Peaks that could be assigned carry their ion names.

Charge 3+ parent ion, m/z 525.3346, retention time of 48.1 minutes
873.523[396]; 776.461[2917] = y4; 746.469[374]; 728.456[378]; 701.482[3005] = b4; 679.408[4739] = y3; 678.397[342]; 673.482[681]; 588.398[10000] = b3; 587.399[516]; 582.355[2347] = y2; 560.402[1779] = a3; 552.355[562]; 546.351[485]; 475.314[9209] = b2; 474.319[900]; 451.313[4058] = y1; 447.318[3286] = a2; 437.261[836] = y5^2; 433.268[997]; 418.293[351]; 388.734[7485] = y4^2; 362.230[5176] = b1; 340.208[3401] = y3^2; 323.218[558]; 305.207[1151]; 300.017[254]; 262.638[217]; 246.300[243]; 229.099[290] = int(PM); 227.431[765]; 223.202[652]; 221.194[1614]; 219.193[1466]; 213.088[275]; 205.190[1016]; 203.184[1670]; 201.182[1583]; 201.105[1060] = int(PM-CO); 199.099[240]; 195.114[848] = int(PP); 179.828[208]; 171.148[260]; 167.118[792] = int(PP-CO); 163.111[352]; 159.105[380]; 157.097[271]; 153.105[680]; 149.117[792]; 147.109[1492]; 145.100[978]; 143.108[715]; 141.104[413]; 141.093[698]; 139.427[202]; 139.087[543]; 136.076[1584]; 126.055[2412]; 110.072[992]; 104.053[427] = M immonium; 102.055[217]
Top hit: [iTRAQ8plex]-GLLLPPPMK[iTRAQ8plex]
Est. probability: 99%
Mods: an iTRAQ 8-plex tag on the N-terminus and an iTRAQ 8-plex tag on K9
Molecular formula: C60[13C]14H128N16[15N]2O16S
Calculated monoisotopic mass: 1572.9887 Da
Error: -4.3 ppm
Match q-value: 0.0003
Observed mass: 1572.982 Da
Order not fixed by the main ion series: none

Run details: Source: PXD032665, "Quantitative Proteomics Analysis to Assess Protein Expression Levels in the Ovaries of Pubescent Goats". The sample was prepared from Capra hircus. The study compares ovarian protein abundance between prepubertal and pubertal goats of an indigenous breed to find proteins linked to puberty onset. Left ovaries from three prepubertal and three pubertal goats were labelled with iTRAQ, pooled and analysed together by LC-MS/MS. Sample conditions: strain: Anhui white goat; material: ovary; itraq mix: prepubertal and pubertal ovaries. Proteolysis was carried out with trypsin. Run on Q Exactive HF.